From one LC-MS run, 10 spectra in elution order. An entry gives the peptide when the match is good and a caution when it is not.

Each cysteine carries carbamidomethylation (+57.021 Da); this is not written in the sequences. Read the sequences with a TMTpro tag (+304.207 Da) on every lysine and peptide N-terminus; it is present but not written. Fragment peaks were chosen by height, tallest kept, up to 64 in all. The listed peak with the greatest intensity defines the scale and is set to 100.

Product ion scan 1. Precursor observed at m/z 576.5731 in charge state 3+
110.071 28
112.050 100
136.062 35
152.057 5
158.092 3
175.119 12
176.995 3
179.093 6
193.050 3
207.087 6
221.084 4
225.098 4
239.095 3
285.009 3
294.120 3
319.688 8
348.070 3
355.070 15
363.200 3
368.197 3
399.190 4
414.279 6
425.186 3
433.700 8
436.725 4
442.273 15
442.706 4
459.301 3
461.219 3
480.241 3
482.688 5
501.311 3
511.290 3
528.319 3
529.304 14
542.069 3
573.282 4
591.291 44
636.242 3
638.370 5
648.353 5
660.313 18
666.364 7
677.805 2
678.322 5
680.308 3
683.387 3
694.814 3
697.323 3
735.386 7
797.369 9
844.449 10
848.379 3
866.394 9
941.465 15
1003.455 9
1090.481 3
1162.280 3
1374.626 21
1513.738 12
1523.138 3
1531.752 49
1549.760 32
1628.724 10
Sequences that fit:
1. HSHS[Phospho]HS[Phospho]PMSTR [high, 99%]
Elemental formula: C58[13C]7H105N21[15N]2O26P2S
Monoisotopic mass: 1726.6973 Da
Share of listed intensity explained: 32%
Peak identities: y5+ = 591.29, imm H = 110.07, y6-H3PO4+ = 660.31, b1+ = 442.27, b2+ = 529.30, y1+ = 175.12, y7-H3PO4+ = 797.37, b3+ = 666.36, b4-H3PO4+ = 735.39, a1+ = 414.28, a3+ = 638.37, y8-H3PO4++ = 482.69, b3-H2O+ = 648.35, y5-H2O+ = 573.28, y7-H3PO4++ = 399.19, b5-H3PO4++ = 436.73, b2-H2O+ = 511.29, y3+ = 363.20, b4-H3PO4++ = 368.20, y1-NH3+ = 158.09, a2+ = 501.31

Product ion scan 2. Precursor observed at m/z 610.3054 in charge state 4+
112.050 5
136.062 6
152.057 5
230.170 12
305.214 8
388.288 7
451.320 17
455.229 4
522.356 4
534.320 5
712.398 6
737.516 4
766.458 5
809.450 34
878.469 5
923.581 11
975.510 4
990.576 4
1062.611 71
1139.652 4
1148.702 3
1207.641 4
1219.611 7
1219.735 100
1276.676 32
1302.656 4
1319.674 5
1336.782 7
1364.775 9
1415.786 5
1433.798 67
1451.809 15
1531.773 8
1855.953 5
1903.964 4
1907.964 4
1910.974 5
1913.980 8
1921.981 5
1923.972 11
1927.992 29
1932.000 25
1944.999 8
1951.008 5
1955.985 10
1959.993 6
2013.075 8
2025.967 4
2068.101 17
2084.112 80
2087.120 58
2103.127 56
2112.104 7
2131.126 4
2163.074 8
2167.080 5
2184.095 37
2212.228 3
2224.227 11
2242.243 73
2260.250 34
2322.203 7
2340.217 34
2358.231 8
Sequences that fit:
1. KADS[Phospho]RSES[Phospho]PTCK [low, 60%]
2. KADSRS[Phospho]ES[Phospho]PTCK [very low, 30%]
These differ only in where the modification sits.
Peak identities for the first candidate: y4+ = 809.45, y1+ = 451.32, b3+ = 923.58, b7-H3PO4+ = 1364.78, whole tag = 305.21, b8-H3PO4+ = 1531.77, y3+ = 712.40, y5-H3PO4+ = 878.47, b1+ = 737.52, b5-H3PO4+ = 1148.70

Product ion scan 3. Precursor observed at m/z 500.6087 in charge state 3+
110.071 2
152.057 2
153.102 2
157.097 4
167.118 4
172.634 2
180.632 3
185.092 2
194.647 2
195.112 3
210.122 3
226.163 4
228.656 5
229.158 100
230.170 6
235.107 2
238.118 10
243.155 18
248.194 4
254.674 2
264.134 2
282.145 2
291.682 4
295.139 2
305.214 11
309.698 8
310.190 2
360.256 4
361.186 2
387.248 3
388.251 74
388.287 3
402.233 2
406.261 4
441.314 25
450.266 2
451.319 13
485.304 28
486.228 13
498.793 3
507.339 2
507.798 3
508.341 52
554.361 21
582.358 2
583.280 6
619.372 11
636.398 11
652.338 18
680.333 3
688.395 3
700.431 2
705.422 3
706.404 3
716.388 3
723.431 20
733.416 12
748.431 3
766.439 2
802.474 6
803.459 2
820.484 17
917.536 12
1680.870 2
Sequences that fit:
1. T[Phospho]PPPSQGK [high, 99%]
Elemental formula: C51[13C]14H109N12[15N]4O21P
Monoisotopic mass: 1498.8042 Da
Share of listed intensity explained: 42%
Peak identities: y2+ = 508.34, b2-H3PO4+ = 485.30, y4+ = 723.43, a3+ = 652.34, y5+ = 820.48, y1+ = 451.32, b1+ = 486.23, y6+ = 917.54, whole tag = 305.21, y3-NH3+ = 619.37, y3+ = 636.40, y5-H2O+ = 802.47, b2+ = 583.28, y1++ = 226.16, y4-H2O+ = 705.42, y7-H2O++ = 498.79, y7++ = 507.80, b3+ = 680.33, y4-NH3+ = 706.40, internal PPS-H2O = 264.13, b3-H3PO4+ = 582.36, y2++ = 254.67, y5-NH3+ = 803.46, y6-H2O++ = 450.27, internal PPS = 282.15, y5-NH3++ = 402.23, y3-NH3++ = 310.19, b5-H3PO4+ = 766.44

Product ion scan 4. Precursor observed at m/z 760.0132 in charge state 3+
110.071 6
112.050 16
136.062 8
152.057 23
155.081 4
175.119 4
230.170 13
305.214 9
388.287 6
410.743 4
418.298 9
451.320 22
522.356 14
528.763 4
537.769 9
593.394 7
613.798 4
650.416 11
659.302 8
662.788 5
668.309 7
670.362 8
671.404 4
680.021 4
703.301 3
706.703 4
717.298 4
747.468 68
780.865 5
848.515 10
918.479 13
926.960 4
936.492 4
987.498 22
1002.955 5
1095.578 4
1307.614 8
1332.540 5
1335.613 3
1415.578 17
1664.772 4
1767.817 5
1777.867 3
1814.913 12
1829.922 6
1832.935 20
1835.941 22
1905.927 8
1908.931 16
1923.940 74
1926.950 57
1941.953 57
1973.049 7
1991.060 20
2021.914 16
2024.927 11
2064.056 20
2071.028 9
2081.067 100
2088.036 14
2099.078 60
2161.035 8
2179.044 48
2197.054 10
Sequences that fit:
1. LCS[Phospho]RDS[Phospho]SCTPGAAK [medium, 65%]
2. LCSRDS[Phospho]S[Phospho]CTPGAAK [very low, 25%]
3. LCS[Phospho]RDSS[Phospho]CTPGAAK [very low, 5%]
These differ only in where the modification sits.
Peak identities for the first candidate: y5+ = 747.47, y1+ = 451.32, y2+ = 522.36, b5-H3PO4+ = 918.48, y4+ = 650.42, y6+ = 848.52, b1+ = 418.30, whole tag = 305.21, y3+ = 593.39, b8-H3PO4+ = 1332.54, y8+ = 1095.58, b9-H3PO4++ = 717.30

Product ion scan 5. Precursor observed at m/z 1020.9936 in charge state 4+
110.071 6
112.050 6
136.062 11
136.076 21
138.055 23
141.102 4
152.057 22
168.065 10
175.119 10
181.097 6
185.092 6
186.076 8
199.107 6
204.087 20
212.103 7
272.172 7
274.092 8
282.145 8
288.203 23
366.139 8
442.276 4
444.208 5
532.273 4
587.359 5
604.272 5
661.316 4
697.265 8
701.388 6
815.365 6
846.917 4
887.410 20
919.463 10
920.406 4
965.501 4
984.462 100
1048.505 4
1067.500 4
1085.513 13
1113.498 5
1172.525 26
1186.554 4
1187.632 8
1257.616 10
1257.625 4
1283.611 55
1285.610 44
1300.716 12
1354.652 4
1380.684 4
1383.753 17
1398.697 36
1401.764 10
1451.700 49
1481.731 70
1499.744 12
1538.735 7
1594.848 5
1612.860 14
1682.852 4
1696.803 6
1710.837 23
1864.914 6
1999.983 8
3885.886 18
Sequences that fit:
1. RGS[Phospho]ETEQLLTPNPGYGTQAGTSPAPTTPPEEEDLR [low, 60%]
2. RGSET[Phospho]EQLLTPNPGYGTQAGTSPAPTTPPEEEDLR [low, 40%]
These differ only in where the modification sits.
Peak identities for the first candidate: y8+ = 984.46, b10-H2O+ = 1481.73, y11+ = 1283.61, y13+ = 1451.70, b8+ = 1285.61, b9+ = 1398.70, b7+ = 1172.53, b12+ = 1710.84, y2+ = 288.20, imm Y = 136.08, y7+ = 887.41, b12-H3PO4+ = 1612.86, y9+ = 1085.51, b9-H3PO4+ = 1300.72, b10+ = 1499.74, b10-H3PO4+ = 1401.76, a8+ = 1257.62, y1+ = 175.12, b8-H3PO4+ = 1187.63, internal PPEEED = 697.27, y14+ = 1538.74, internal PN = 212.10, internal TP-H2O = 181.10, b14+ = 1864.91, y16+ = 1696.80, internal SP = 185.09, internal TP = 199.11, b10-H3PO4++ = 701.39, y7++ = 444.21, internal PGYGTQ = 604.27, b3-H3PO4+ = 587.36, y10+ = 1186.55, y9-H2O+ = 1067.50, y5+ = 661.32, b9-H2O+ = 1380.68, b12-H2O++ = 846.92, a12+ = 1682.85, y12+ = 1354.65, b15-H3PO4++ = 965.50, y4+ = 532.27

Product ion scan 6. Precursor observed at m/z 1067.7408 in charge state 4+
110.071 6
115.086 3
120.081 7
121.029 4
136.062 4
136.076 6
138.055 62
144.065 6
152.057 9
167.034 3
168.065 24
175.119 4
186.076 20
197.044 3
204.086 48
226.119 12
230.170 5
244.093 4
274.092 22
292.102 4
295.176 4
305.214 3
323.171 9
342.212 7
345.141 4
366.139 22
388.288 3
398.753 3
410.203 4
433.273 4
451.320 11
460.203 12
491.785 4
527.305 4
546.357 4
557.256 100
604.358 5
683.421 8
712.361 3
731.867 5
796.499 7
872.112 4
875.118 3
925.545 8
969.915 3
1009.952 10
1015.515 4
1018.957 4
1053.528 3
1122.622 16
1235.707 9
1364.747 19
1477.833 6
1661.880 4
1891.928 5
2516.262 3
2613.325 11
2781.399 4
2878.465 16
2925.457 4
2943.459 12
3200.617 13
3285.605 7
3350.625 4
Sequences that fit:
1. QLHIEGAS[Phospho]LELS[Phospho]DDDTESKTSDVNETQPPQSE [very low, 25%]
2. QLHIEGAS[Phospho]LELSDDDTESKTS[Phospho]DVNETQPPQSE [very low, 20%]
3. QLHIEGAS[Phospho]LELSDDDTES[Phospho]KTSDVNETQPPQSE [very low, 15%]
4. QLHIEGAS[Phospho]LELSDDDT[Phospho]ESKTSDVNETQPPQSE [very low, 10%]
These differ only in where the modification sits.
Peak identities for the first candidate: y5+ = 557.26, b10-H3PO4+ = 1364.75, b8-H3PO4+ = 1122.62, y4+ = 460.20, internal QPP = 323.17, b9-H3PO4+ = 1235.71, b3+ = 683.42, b5+ = 925.55, b4+ = 796.50, b3++ = 342.21, b11-H3PO4+ = 1477.83, imm H = 110.07, b10++ = 731.87, y3-H2O+ = 345.14, b2+ = 546.36, b7++ = 527.31, b6++ = 491.79, internal PPQS = 410.20, b1+ = 433.27, whole tag = 305.21, b4++ = 398.75

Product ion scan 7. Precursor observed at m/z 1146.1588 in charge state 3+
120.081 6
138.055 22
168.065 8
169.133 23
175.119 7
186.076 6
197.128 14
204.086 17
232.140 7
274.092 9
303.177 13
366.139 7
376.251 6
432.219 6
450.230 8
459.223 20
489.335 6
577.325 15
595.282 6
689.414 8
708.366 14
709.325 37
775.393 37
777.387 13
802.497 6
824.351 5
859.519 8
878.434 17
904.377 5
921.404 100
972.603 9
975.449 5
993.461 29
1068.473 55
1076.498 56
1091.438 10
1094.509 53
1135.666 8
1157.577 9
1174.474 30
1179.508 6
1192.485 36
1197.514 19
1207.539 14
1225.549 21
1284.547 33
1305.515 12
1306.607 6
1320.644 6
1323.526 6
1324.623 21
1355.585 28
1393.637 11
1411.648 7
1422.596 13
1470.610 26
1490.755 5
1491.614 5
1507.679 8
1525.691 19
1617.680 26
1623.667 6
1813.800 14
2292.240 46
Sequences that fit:
1. GSQMS[Phospho]TDTMVSNPVFDASEFPDNYEAGR [fairly high, 85%]
2. GSQMST[Phospho]DTMVSNPVFDASEFPDNYEAGR [very low, 10%]
These differ only in where the modification sits.
Elemental formula: C136[13C]7H216N35[15N]2O55PS2
Monoisotopic mass: 3435.4597 Da
Share of listed intensity explained: 70%
Peak identities for the first candidate: y8+ = 921.40, y9+ = 1068.47, b8-H3PO4+ = 1094.51, y6+ = 709.33, b8+ = 1192.49, y11+ = 1284.55, b8-H2O+ = 1174.47, b7-H3PO4+ = 993.46, y12+ = 1355.59, y14+ = 1617.68, y13+ = 1470.61, internal PV-CO = 169.13, b9-H3PO4+ = 1225.55, b10-H3PO4+ = 1324.62, internal PVFD = 459.22, b12-H3PO4+ = 1525.69, y10+ = 1197.51, b6-H3PO4+ = 878.43, b3+ = 577.33, y16+ = 1813.80, internal PV = 197.13, b4+ = 708.37, y3+ = 303.18, b5-H3PO4+ = 777.39, b10+ = 1422.60, b9-H2O+ = 1305.52, b7+ = 1091.44, y1+ = 175.12, y2+ = 232.14, b11-H3PO4+ = 1411.65, b12+ = 1623.67, y4+ = 432.22, imm F = 120.08, b9+ = 1323.53, y5+ = 595.28, y10-H2O+ = 1179.51, y8-NH3+ = 904.38, y7+ = 824.35, b11-H2O+ = 1491.61

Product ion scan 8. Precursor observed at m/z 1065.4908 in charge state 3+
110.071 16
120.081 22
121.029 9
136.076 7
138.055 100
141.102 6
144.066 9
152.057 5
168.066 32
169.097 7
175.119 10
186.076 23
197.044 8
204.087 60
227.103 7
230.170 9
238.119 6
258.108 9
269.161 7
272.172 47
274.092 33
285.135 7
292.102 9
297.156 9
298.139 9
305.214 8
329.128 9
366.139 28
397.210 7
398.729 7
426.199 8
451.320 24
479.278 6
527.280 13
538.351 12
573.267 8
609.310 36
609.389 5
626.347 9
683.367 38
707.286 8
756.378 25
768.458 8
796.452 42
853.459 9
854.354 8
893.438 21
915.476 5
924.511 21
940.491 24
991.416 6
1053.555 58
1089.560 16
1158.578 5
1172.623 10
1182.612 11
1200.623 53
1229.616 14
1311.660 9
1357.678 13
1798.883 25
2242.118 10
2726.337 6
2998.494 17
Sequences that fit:
1. SSFGIQEFPACIQAS[Phospho]PVHFPNGS[Phospho]PR [high, 99%]
Elemental formula: C130[13C]7H207N35[15N]2O45P2S
Monoisotopic mass: 3193.4418 Da
Share of listed intensity explained: 47%
Peak identities: b7+ = 1053.56, b8+ = 1200.62, y2+ = 272.17, b5+ = 796.45, b4+ = 683.37, y6-H3PO4+ = 609.31, y7-H3PO4+ = 756.38, imm F = 120.08, y8-H3PO4+ = 893.44, b6+ = 924.51, imm H = 110.07, y10-H3PO4+ = 1089.56, b8-H2O+ = 1182.61, y1+ = 175.12, a8+ = 1172.62, internal QE = 258.11, internal PAC = 329.13, b3+ = 626.35, a5+ = 768.46, y6+ = 707.29, whole tag = 305.21, y7+ = 854.35, internal PA = 169.10, internal HF = 285.14, internal PA-CO = 141.10, y8+ = 991.42, b2+ = 479.28

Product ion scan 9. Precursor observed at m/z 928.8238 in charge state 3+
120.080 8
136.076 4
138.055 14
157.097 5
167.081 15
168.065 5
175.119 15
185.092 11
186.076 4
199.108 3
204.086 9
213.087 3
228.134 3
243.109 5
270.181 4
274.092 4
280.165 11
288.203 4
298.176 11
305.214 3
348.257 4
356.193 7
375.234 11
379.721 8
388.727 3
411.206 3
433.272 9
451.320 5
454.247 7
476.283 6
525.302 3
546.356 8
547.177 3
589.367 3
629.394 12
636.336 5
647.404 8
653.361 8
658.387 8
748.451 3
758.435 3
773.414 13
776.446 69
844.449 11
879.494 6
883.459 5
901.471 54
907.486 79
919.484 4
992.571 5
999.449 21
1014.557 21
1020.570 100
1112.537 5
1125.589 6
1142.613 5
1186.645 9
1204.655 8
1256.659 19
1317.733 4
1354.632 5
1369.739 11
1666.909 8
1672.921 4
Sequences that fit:
1. QLTEMLPSILNQLGADS[Phospho]LTSLR [high, 99%]
Elemental formula: C111[13C]7H204N29[15N]2O41PS
Monoisotopic mass: 2783.4465 Da
Share of listed intensity explained: 85%
Peak identities: b6+ = 1020.57, b5+ = 907.49, b4+ = 776.45, y9-H3PO4+ = 901.47, y10-H3PO4+ = 1014.56, y9+ = 999.45, y12-H3PO4+ = 1256.66, y1+ = 175.12, internal PS-H2O = 167.08, y7-H3PO4+ = 773.41, b3-H2O+ = 629.39, y13-H3PO4+ = 1369.74, internal PS = 185.09, internal LPS-H2O = 280.17, y3+ = 375.23, internal LPS = 298.18, y8-H3PO4+ = 844.45, b1+ = 433.27, b8-H2O+ = 1186.65, b2+ = 546.36, b8+ = 1204.66, y6-H3PO4+ = 658.39, b3+ = 647.40, internal PSILNQ = 653.36, y16-H3PO4+ = 1666.91, internal LNQ = 356.19, y4+ = 476.28, a5+ = 879.49, y10+ = 1112.54, a6+ = 992.57, internal PS-CO = 157.10, y11-H3PO4+ = 1142.61, y12+ = 1354.63, internal NQ = 243.11, b12+ = 1672.92, b9+ = 1317.73, y2+ = 288.20, y5+ = 589.37, whole tag = 305.21, internal LN = 228.13, internal PSILN = 525.30, a4+ = 748.45, b4-H2O+ = 758.44

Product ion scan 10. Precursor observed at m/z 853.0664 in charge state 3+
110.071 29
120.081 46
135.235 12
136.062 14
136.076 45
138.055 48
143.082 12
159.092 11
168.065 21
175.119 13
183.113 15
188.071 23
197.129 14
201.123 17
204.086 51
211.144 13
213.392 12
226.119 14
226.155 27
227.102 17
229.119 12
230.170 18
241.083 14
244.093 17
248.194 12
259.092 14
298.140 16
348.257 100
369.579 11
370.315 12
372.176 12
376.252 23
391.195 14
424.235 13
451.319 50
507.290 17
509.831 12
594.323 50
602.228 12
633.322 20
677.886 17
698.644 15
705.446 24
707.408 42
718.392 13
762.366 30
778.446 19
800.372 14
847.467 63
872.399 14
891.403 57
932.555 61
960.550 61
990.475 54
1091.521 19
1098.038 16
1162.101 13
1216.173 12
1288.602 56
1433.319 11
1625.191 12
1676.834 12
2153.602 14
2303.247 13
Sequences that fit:
1. AMSIAS[Phospho]ILT[Phospho]NTVEELEESR [high, 98%]
Elemental formula: C95[13C]7H176N24[15N]2O43P2S
Monoisotopic mass: 2556.1756 Da
Share of listed intensity explained: 46%
Peak identities: a1+ = 348.26, b6-H3PO4+ = 847.47, b7-H3PO4+ = 960.55, y7+ = 891.40, y11-H3PO4+ = 1288.60, y8+ = 990.48, b3+ = 594.32, b4+ = 707.41, y6+ = 762.37, b1+ = 376.25, y5+ = 633.32, b5+ = 778.45, y9+ = 1091.52, internal SI = 201.12, b2+ = 507.29, internal SI-H2O = 183.11, y3+ = 391.20, internal EE = 259.09, internal EE-H2O = 241.08, y1+ = 175.12, internal VE = 229.12, internal EEL = 372.18

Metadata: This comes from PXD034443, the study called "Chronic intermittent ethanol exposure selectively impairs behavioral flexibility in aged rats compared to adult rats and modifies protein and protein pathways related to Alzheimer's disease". Sample source (organism): Rattus norvegicus. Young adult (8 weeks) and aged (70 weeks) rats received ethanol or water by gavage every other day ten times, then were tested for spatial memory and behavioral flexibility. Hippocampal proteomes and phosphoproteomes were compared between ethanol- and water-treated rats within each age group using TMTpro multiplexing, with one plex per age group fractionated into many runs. Sample details: material: hippocampus; time: young adult (8 weeks old at start); extract: phosphopeptide enrichment; tmt mix: ethanol gavage and water gavage rats; fraction: 10. Proteolysis: trypsin. Data acquired on Q Exactive HF.